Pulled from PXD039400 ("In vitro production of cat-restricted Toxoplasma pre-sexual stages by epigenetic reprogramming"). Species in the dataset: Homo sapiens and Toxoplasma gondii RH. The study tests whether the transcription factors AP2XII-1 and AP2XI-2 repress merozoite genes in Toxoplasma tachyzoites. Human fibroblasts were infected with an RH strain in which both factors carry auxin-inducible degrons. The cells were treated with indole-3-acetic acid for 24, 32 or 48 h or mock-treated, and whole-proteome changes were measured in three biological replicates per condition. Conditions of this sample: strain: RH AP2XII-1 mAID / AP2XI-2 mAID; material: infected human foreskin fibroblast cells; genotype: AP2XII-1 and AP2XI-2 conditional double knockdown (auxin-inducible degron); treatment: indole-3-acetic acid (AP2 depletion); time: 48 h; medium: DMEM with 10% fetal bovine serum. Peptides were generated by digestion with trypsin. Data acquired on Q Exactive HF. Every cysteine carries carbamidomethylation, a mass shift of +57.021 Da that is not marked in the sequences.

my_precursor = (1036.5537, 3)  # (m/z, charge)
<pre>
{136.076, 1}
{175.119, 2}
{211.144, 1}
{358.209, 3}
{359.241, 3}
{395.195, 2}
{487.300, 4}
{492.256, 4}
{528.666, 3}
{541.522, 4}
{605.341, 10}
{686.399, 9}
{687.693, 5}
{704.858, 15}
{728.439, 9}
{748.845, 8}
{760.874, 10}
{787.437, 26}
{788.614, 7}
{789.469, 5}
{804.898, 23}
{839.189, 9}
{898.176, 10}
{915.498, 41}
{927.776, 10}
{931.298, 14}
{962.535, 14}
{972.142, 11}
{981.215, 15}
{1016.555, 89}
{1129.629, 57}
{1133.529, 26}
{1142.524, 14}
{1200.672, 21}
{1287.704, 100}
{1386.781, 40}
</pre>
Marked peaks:
- 175.119: y1 +R
- 359.241: y3 +AL
- 487.300: y4 +Q
- 686.399: y6 +QA
- 787.437: y7 +T
- 915.498: y8 +Q
- 1016.555: y9 +T
- 1129.629: y10 +L
- 1200.672: y11 +A
- 1287.704: y12 +S
- 1386.781: y13 +V
- 492.256: b5
- 605.341: b6 +L
- 962.535: b9 +PLF
- 704.858: b13++
- 804.898: b15++ +EA
- 211.144: int LP
Call: SPGHLLPLFTEDTEALVSALTQTQAQALR, confident, 99%
Elemental formula: C137H223N37O45
Calculated monoisotopic mass: 3106.6299 Da
Precursor mass error: +3.0 ppm
Bonds covered: 16 of 28
Protein: ABC transporter transmembrane region domain-containing protein (BN1205_039280, B6KPA6)
Taxon: Toxoplasma gondii